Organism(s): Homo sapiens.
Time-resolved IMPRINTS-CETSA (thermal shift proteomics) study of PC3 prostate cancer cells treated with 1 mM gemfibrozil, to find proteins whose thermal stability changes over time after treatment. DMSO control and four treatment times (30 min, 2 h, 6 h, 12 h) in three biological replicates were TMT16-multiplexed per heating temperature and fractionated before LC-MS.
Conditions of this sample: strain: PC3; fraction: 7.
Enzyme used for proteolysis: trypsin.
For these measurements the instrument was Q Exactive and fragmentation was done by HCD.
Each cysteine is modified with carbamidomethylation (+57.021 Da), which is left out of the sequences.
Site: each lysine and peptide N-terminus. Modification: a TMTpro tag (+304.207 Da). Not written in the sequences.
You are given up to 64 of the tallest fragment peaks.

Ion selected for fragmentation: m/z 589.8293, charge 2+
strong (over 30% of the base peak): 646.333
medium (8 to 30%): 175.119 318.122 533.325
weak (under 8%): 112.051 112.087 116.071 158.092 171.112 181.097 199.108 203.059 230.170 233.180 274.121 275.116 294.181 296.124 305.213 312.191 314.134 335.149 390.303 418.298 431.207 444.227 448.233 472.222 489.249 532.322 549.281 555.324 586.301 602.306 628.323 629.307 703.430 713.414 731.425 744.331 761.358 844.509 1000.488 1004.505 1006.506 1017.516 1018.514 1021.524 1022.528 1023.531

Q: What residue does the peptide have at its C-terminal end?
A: R (arginine).

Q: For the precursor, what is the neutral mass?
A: Subtract 1.00728 from the m/z and multiply the result by 2: 1177.644 Da.

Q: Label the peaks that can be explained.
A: y5 646.333 | b2 533.325 | y1 175.119 | y2-17 318.122 | y5-17 629.307 | b1 418.298 | y5-18 628.323 | internal-PT-18 181.097 | y1-17 158.092 | b4 731.425 | a1 390.303 | y3-17 431.207 | internal-PTL-18 294.181 | internal-PT 199.108 | whole tag 305.213 | y2 335.149 | internal-LC 274.121 | Imm-R-17 112.087 | b4-18 713.414 | internal-PTLC 472.222 | y3 448.233 | internal-PTL 312.191 | y6-17 744.331 | internal-PT-28 171.112 | internal-DPT-18 296.124 | internal-DPT 314.134 | b5 844.509 | y6 761.358 | y4 549.281 | a4 703.430

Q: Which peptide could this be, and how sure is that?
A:
* IDPTLCR (confident)